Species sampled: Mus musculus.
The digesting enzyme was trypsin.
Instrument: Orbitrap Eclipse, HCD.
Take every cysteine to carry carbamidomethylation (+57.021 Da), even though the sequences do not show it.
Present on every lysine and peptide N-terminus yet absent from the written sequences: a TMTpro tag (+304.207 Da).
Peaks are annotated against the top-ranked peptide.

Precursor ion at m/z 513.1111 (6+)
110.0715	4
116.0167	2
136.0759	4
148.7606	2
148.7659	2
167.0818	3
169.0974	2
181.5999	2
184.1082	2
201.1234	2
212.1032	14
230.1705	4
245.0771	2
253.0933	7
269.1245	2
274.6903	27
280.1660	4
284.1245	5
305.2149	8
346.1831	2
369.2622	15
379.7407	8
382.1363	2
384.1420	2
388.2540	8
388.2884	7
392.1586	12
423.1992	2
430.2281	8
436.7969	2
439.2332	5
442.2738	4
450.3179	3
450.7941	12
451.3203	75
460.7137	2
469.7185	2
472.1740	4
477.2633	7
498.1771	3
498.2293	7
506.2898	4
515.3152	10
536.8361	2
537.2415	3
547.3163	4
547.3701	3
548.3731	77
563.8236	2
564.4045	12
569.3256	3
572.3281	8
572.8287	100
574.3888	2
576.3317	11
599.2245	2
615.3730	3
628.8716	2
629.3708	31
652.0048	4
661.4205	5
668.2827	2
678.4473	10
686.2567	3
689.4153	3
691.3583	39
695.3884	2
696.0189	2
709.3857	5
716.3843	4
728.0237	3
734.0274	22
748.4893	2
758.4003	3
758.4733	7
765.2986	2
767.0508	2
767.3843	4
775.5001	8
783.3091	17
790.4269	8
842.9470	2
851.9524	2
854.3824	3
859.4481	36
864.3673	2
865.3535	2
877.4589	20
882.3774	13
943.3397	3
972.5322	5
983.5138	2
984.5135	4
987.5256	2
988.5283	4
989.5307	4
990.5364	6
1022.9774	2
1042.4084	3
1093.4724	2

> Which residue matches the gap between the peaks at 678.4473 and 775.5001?
Spacing 97.0528 -> proline (P), residue mass 97.0528.

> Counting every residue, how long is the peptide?
It has 18 residues.

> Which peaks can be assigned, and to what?
451.3203 is y1, 564.4045 is y2, 678.4473 is y3, 775.5001 is y4, 388.2540 is y4++, 369.2622 is b1++, 450.7941 is b2++, 515.3152 is b3++, 572.8287 is b4++, 629.3708 is b5++, 709.3857 is b6++, 851.9524 is b9++, 652.0048 is b11+++, 734.0274 is b13+++, 767.0508 is b14+++, 661.4205 is y3-NH3, 758.4733 is y4-NH3, 379.7407 is y4-NH3++, 563.8236 is b4-H2O++, 842.9470 is b9-H2O++, 184.1082 is internal PN-CO, 212.1032 is internal PN, 245.0771 is internal ED, 423.1992 is internal PSTH, 498.1771 is internal HNMD, 537.2415 is internal PSTHN, 668.2827 is internal PSTHNM, 110.0715 is immonium H, 136.0759 is immonium Y, 305.2149 is tag ion, 767.3843 is b14+++ 13C

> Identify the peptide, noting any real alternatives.
KYEDICPSTHNMDVPNIK (confident, 99%)

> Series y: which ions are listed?
y1, y2, y3 and y4.

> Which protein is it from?
Eukaryotic translation initiation factor 5A-1 (Eif5a, P63242), residues 68 to 85; the same sequence is also encoded elsewhere (other genes: 1).